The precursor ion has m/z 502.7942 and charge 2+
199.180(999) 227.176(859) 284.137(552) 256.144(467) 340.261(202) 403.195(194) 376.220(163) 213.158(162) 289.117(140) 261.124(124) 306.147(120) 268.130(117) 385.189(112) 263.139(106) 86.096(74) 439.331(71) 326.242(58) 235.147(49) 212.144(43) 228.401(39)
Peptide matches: {"LLIVYPWT": "confident, 99%"}
PTMs: none
Elemental formula: C52H77N9O11
Calculated monoisotopic mass: 1003.5743 Da
Error: -0.4 ppm
Intensity explained: 64%
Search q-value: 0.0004
Order taken from the database: W7-T8
Labelled peaks:
199.180(999)[a_2] 227.176(859)[b_2] 284.137(552)[n/a] 256.144(467)[n/a] 340.261(202)[b_3] 403.195(194)[y_3] 376.220(163)[n/a] 213.158(162)[n/a] 289.117(140)[n/a] 261.124(124)[int YP] 306.147(120)[y_2] 268.130(117)[n/a] 385.189(112)[y_3-H2O] 263.139(106)[int VY] 86.096(74)[L/I immonium] 439.331(71)[b_4] 326.242(58)[int LIV] 235.147(49)[int VY-CO] 212.144(43)[n/a] 228.401(39)[n/a]

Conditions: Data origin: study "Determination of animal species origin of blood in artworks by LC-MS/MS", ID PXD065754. Conditions of this sample: extract: tryptic peptide digest. Proteins were digested with trypsin. Spectra from timsTOF HT.